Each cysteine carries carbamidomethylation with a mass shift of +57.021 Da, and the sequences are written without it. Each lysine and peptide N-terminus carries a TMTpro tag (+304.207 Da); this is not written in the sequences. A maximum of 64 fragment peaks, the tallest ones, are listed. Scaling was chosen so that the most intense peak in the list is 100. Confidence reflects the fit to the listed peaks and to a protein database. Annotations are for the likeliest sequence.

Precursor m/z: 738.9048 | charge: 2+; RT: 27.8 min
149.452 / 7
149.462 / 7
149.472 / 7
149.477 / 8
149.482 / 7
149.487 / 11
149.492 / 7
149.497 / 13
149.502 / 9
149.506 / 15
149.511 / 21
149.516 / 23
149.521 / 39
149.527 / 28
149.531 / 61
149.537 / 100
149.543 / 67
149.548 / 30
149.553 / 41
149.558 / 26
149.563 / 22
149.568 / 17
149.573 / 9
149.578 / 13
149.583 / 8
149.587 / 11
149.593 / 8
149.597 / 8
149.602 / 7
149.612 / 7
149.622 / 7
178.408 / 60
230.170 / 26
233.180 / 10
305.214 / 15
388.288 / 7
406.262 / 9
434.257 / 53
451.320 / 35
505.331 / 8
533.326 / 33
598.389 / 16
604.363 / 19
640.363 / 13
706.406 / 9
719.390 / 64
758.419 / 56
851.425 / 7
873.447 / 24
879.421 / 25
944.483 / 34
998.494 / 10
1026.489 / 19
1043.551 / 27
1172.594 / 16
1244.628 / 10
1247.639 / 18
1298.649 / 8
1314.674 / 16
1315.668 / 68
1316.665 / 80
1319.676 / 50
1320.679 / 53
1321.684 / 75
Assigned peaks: b4+ 719.39; y3+ 758.42; b1+ 434.26; y1+ 451.32; y5+ 944.48; b2+ 533.33; y6+ 1043.55; b5+ 879.42; y4+ 873.45; b3+ 604.36; b6+ 1026.49; y2+ 598.39; tag ion 305.21; a6+ 998.49; a1+ 406.26; a2+ 505.33; a5+ 851.43
ID: EVADCFK
How sure: 0.99
Precursor mass error: +0.7 ppm; Matched intensity: 28%; Bonds covered: 6 of 6; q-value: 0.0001; Protein: E3 SUMO-protein ligase RanBP2 (RANBP2, P49792); Position in protein: 3028-3034; Taxon: Homo sapiens; Precursor neutral mass: 1475.795 Da; Residues whose order the peaks leave open: none

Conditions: The sample originates from Homo sapiens. Proteolytic enzyme: trypsin. The instrument was Orbitrap Fusion Lumos, and the fragmentation method was HCD.